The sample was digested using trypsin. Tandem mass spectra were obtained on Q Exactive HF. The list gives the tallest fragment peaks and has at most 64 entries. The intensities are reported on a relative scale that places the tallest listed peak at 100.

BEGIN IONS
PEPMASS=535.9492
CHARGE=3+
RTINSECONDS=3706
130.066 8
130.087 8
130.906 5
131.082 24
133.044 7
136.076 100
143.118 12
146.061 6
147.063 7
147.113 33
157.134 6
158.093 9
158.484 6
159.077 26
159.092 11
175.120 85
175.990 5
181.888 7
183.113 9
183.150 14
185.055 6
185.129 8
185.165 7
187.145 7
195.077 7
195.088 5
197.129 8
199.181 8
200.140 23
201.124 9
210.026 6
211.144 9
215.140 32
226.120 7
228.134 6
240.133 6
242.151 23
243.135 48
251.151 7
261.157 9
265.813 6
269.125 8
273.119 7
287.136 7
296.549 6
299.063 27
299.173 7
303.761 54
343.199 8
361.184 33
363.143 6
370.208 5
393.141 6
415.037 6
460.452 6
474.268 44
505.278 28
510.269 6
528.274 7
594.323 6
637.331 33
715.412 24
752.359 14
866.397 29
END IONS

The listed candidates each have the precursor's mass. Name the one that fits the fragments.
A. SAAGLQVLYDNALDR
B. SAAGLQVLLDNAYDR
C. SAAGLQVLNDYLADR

C
Tally of matched b and y ions: 6 for A, 5 for B and 9 for C.

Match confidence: confident
Fragment assignments: 131.08: a2, 136.08: Imm-Y, 157.13: internal LA-CO, 158.09: y1-NH3, 159.08: b2, 175.12: y1, 185.13: internal LA, 200.14: internal QV-CO, 228.13: internal QV, 242.15: internal LQ, 269.13: b4-H2O, 273.12: y2-NH3, 287.14: b4, 299.17: internal GLQ, 361.18: y3, 370.21: internal AGLQ, 393.14: internal NDY, 474.27: y4, 510.27: b6-H2O, 528.27: b6, 637.33: y5, 752.36: y6, 866.40: y7